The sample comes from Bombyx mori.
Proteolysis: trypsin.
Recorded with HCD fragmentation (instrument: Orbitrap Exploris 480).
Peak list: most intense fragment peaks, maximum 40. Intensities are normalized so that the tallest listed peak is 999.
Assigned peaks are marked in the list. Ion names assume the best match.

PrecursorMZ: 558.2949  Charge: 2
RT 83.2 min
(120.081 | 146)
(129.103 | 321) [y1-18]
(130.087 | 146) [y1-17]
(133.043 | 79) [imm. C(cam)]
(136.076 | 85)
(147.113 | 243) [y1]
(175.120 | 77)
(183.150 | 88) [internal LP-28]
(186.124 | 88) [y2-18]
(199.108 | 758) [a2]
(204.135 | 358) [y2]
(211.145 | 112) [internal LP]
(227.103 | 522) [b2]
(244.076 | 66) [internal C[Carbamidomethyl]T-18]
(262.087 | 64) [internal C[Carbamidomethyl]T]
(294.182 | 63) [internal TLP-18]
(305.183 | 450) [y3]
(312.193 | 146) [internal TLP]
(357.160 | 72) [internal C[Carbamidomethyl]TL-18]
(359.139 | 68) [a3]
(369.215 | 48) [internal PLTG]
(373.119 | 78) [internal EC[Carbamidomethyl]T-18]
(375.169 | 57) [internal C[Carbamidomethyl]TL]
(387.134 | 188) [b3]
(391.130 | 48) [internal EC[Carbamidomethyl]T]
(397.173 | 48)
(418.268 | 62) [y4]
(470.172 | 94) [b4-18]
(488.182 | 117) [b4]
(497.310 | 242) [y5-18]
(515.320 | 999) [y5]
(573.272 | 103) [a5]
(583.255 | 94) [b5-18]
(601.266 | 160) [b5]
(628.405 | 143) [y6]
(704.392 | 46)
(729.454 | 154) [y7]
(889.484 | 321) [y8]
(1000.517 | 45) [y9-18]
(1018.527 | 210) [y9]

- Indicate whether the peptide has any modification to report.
  Yes - carbamidomethylation on C3.

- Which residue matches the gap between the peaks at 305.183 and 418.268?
  The spacing of 113.085 matches leucine or isoleucine (L/I), whose residue mass is 113.084.

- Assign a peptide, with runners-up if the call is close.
  #1 PEC[Carbamidomethyl]TLPLTGK | 99%

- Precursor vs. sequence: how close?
  The theoretical m/z is 558.2919, which gives an error of +5.4 ppm.

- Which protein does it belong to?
  Succinyl-CoA:3-ketoacid-coenzyme A transferase (A0A8R2C940), residues 444 to 453.